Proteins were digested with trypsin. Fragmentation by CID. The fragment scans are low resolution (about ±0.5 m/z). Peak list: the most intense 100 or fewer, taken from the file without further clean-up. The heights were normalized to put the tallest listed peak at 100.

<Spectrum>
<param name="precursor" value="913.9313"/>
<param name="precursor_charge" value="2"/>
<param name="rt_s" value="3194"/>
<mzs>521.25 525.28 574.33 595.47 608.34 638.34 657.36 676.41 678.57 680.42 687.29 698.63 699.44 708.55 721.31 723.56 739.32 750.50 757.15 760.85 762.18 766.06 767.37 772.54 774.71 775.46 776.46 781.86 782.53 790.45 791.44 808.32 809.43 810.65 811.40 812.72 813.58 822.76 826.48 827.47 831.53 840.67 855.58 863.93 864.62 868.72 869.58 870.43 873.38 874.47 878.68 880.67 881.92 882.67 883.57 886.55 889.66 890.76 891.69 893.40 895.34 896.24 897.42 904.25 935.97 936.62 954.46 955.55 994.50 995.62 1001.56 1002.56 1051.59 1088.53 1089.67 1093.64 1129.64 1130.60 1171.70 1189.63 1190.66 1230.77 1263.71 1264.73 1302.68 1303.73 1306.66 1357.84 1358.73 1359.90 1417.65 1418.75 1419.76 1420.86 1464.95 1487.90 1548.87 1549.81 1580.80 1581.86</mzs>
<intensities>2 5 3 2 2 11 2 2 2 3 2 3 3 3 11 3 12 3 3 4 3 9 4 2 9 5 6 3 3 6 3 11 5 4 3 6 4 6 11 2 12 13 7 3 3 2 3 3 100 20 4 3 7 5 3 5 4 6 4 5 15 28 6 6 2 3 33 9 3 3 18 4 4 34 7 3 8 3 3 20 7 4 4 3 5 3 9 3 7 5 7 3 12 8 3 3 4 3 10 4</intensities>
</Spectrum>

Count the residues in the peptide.
16 residues in total.

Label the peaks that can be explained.
521.25: y4
525.28: b4
638.34: b5
721.31: b6-H2O
739.32: b6
766.06: b14-H2O^2
776.46: y7
808.32: b7-H2O
809.43: b7-H2O 13C
826.48: b7
827.47: b7 13C
831.53: b15-H2O^2
840.67: b15^2
873.38: y8
874.47: y8 13C
954.46: b8
955.55: b8 13C
1001.56: y9
1002.56: y9 13C
1051.59: b9
1088.53: y10
1089.67: y10 13C
1171.70: y11-H2O
1189.63: y11
1190.66: y11 13C
1302.68: y12
1303.73: y12 13C
1306.66: b12
1417.65: y13
1418.75: y13 13C
1419.76: b13
1420.86: b13 13C
1548.87: b14
1549.81: b14 13C
1580.80: y14
1581.86: y14 13C

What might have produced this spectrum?
  VM[Oxidation]YDLTSKPPGTIEME	confident, 99%

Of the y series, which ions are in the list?
y4, y7, y8, y9, y10, y11, y12, y13 and y14.